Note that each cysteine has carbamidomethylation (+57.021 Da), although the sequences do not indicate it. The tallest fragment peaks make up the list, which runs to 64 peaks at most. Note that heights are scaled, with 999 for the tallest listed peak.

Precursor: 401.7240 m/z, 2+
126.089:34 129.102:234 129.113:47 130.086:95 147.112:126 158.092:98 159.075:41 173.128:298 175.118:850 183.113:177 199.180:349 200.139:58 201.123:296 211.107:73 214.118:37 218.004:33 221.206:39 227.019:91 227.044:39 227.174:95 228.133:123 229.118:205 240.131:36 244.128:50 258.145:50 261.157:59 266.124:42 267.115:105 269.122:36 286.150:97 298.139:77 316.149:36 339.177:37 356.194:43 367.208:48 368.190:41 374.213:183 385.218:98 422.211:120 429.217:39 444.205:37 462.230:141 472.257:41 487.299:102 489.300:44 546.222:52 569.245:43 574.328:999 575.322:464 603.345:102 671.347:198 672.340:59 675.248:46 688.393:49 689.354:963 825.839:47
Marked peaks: {"175.118": "y1+", "374.213": "y3+", "487.299": "y4+", "574.328": "y5+", "689.354": "y6+", "229.118": "b2+", "316.149": "b3+", "158.092": "y1-NH3+", "671.347": "y6-H2O+", "211.107": "b2-H2O+", "298.139": "b3-H2O+", "201.123": "a2+", "444.205": "internal-DSLQ", "129.113": "imm. R"}
Putative IDs:
#1 IDSLQAR (highly likely, 95%)
Modifications: none
Chemical formula: C33H59N11O12
Calculated mass: 801.4345 Da
Bonds covered: 5 of 6
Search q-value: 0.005
Residues the ladder does not order: Q5-A6

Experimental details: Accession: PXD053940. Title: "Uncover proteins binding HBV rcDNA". Biological source: Homo sapiens. Biotinylated HBV rcDNA on streptavidin magnetic beads incubated 5 min with HepG2-NTCP-K7 extract; washed, proteins eluted in 8 M urea, digested; LC-MS/MS on Orbitrap Exploris 480. Recorded for this sample: strain: HepG2-NTCP-K7; material: cell extract; time: 5 min; extract: streptavidin bead pull-down, urea elution. Peptides were produced with trypsin as the protease. Fragmentation: HCD; instrument: Orbitrap Exploris 480.